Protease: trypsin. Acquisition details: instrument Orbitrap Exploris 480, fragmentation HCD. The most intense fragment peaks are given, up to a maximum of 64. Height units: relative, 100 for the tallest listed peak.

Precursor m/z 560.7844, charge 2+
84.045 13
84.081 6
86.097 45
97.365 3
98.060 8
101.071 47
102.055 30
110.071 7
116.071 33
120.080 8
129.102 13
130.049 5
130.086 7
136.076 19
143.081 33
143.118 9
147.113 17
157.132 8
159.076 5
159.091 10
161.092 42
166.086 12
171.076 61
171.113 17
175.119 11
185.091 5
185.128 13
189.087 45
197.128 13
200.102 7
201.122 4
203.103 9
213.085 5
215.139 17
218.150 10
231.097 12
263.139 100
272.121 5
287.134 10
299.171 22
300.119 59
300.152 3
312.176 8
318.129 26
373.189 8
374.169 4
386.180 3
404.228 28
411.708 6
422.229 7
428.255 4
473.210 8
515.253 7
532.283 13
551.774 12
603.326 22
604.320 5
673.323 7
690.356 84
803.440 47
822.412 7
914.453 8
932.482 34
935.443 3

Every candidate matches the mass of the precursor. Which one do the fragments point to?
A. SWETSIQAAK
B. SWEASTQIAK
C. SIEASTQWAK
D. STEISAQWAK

The answer is D. Compare the matched b and y ions: 2 for A, 2 for B, 5 for C and 10 for D.

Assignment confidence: 99%
What each peak is:
- imm E-H2O, 84.045
- imm K-NH3, 84.081
- imm L/I, 86.097
- imm Q, 101.071
- imm E, 102.055
- y1-H2O+, 129.102
- y1-NH3+, 130.086
- y1+, 147.113
- int. SA, 159.076
- imm W, 159.091
- a2+, 161.092
- b2-H2O+, 171.076
- b2+, 189.087
- int. AQ, 200.102
- y2-NH3+, 201.122
- int. TE-CO, 203.103
- int. TE-H2O, 213.085
- y2+, 218.150
- int. TE, 231.097
- int. SAQ, 287.134
- b3-H2O+, 300.119
- b3+, 318.129
- int. AQW, 386.180
- y3+, 404.228
- int. SAQW, 473.210
- y4+, 532.283
- prec-H2O++, 551.774
- y5+, 603.326
- y6-NH3+, 673.323
- y6+, 690.356
- y7+, 803.440
- y8+, 932.482